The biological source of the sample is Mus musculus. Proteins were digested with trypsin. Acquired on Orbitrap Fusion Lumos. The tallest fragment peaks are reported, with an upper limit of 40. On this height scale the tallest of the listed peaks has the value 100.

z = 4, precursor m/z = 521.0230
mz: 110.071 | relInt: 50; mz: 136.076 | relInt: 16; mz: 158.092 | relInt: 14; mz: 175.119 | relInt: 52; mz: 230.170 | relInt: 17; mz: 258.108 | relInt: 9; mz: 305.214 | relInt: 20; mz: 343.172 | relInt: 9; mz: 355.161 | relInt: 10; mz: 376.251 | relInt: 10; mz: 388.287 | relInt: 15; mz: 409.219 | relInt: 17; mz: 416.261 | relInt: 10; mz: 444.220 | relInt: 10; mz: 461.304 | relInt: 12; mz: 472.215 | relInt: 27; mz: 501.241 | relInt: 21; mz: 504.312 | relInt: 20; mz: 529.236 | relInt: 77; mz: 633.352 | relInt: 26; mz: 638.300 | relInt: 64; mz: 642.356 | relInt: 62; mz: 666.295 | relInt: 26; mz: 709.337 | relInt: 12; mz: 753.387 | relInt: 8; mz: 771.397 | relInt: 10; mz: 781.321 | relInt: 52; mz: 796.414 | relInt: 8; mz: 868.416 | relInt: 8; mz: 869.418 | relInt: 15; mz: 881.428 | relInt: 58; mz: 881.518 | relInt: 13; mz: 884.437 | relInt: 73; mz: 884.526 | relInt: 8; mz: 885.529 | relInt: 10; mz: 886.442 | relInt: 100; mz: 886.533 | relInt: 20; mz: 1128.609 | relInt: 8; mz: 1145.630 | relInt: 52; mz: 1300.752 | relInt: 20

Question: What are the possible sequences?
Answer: RGEEGHDPK[TMTpro]EPEQLR
ID confidence: almost certain

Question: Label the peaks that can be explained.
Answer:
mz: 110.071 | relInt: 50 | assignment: imm(H); mz: 136.076 | relInt: 16 | assignment: ?; mz: 158.092 | relInt: 14 | assignment: y1-NH3; mz: 175.119 | relInt: 52 | assignment: y1; mz: 230.170 | relInt: 17 | assignment: ?; mz: 258.108 | relInt: 9 | assignment: ?; mz: 305.214 | relInt: 20 | assignment: intact tag; mz: 343.172 | relInt: 9 | assignment: b3; mz: 355.161 | relInt: 10 | assignment: int. PEQ; mz: 376.251 | relInt: 10 | assignment: ?; mz: 388.287 | relInt: 15 | assignment: ?; mz: 409.219 | relInt: 17 | assignment: ?; mz: 416.261 | relInt: 10 | assignment: y3; mz: 444.220 | relInt: 10 | assignment: a4; mz: 461.304 | relInt: 12 | assignment: ?; mz: 472.215 | relInt: 27 | assignment: b4; mz: 501.241 | relInt: 21 | assignment: a5; mz: 504.312 | relInt: 20 | assignment: ?; mz: 529.236 | relInt: 77 | assignment: b5; mz: 633.352 | relInt: 26 | assignment: ?; mz: 638.300 | relInt: 64 | assignment: a6; mz: 642.356 | relInt: 62 | assignment: y5; mz: 666.295 | relInt: 26 | assignment: b6; mz: 709.337 | relInt: 12 | assignment: ?; mz: 753.387 | relInt: 8 | assignment: y6-H2O; mz: 771.397 | relInt: 10 | assignment: y6; mz: 781.321 | relInt: 52 | assignment: b7; mz: 796.414 | relInt: 8 | assignment: ?; mz: 868.416 | relInt: 8 | assignment: ?; mz: 869.418 | relInt: 15 | assignment: ?; mz: 881.428 | relInt: 58 | assignment: ?; mz: 881.518 | relInt: 13 | assignment: ?; mz: 884.437 | relInt: 73 | assignment: ?; mz: 884.526 | relInt: 8 | assignment: ?; mz: 885.529 | relInt: 10 | assignment: ?; mz: 886.442 | relInt: 100 | assignment: ?; mz: 886.533 | relInt: 20 | assignment: ?; mz: 1128.609 | relInt: 8 | assignment: ?; mz: 1145.630 | relInt: 52 | assignment: ?; mz: 1300.752 | relInt: 20 | assignment: y8

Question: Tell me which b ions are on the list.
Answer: b3, b4, b5, b6 and b7.